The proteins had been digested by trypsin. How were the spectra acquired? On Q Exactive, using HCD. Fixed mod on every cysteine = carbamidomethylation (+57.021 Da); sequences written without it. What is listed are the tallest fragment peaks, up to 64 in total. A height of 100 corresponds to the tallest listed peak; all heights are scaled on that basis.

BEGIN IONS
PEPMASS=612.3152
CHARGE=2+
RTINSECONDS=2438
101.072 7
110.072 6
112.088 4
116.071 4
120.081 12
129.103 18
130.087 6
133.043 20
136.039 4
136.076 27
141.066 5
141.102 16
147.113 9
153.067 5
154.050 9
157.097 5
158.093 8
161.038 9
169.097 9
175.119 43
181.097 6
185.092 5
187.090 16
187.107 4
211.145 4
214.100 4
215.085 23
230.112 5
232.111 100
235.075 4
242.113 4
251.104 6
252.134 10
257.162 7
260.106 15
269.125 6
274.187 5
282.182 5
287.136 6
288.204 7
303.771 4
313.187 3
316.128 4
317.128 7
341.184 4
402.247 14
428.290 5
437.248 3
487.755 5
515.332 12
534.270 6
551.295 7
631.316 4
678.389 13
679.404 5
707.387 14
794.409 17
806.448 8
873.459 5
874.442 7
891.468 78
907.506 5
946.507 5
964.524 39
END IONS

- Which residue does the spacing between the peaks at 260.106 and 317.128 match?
  The peaks are 57.022 apart, matching glycine (G) with residue mass 57.021.

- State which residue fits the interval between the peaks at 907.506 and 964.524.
  The gap equals 57.018 and corresponds to glycine (G), which has a residue mass of 57.021.

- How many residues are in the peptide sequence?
  11 residues.

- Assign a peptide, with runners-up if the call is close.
  CVGTQYLGAVR
How sure: 99%

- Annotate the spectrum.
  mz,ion
101.072,Q immonium
112.088,R-NH3 immonium
129.103,internal VG-CO
133.043,a1
136.076,Y immonium
157.097,internal VG
158.093,y1-NH3
175.119,y1
230.112,internal TQ
232.111,a2
257.162,y2-NH3
260.106,b2
269.125,internal GTQ-H2O
274.187,y2
287.136,internal GTQ
317.128,b3
402.247,y4
515.332,y5
678.389,y6
806.448,y7
907.506,y8
946.507,y9-H2O
964.524,y9
Probably mixed in: VSM(ox)PSGVNYVR, 2+, precursor 612.81. Ions: b2 187.107, y3 437.248, y4 551.295, y6 707.387, y8 891.468